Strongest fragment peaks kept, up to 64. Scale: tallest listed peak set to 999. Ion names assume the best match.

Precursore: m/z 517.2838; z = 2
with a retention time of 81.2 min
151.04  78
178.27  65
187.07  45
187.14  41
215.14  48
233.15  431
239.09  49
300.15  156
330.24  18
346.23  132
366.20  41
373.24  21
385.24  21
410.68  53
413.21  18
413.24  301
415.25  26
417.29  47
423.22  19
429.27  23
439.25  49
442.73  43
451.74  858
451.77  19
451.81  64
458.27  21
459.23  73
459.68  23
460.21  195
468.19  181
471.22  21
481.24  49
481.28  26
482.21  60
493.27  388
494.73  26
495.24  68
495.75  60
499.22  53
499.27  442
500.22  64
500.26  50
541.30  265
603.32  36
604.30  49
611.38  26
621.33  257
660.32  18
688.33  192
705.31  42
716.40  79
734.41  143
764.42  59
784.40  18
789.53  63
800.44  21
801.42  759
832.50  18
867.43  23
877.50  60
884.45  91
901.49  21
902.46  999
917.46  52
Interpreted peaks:
* 233.15 = y2 +TI
* 346.23 = y3 +I
* 493.27 = y4 +M[Oxidation]
* 621.33 = y5 +Q
* 734.41 = y6 +L
* 187.07 = b2 +DA
* 300.15 = b3 +L
* 413.24 = b4 +L
* 541.30 = b5 +Q
* 688.33 = b6 +M[Oxidation]
* 801.42 = b7 +I
* 902.46 = b8 +T
* 215.14 = y2-H2O
* 429.27 = y4-CH4SO
* 604.30 = y5-NH3
* 716.40 = y6-H2O
* 884.45 = b8-H2O
* 385.24 = a4
Likeliest peptide: DALLQM[Oxidation]ITI
P(correct): 99%
Runners-up: none
PTMs: oxidation on M6
Theoretical neutral mass: 1032.5525 Da
Matched intensity: 56%
Cleavages seen: 7 of 8
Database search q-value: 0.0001
Source protein: Elongation factor 2 (EEF2, P13639)
Protein positions: 348-356
Species: Homo sapiens
Neutral mass: 1032.553 Da
Order taken from the database: D1-A2

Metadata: This one is from Homo sapiens. Recorded for this sample: extract: HLA ligand immunoaffinity purification; method: Orbitrap Fusion Lumos DDA. Measurement was carried out with no protease digestion. Fragmentation technique: CID.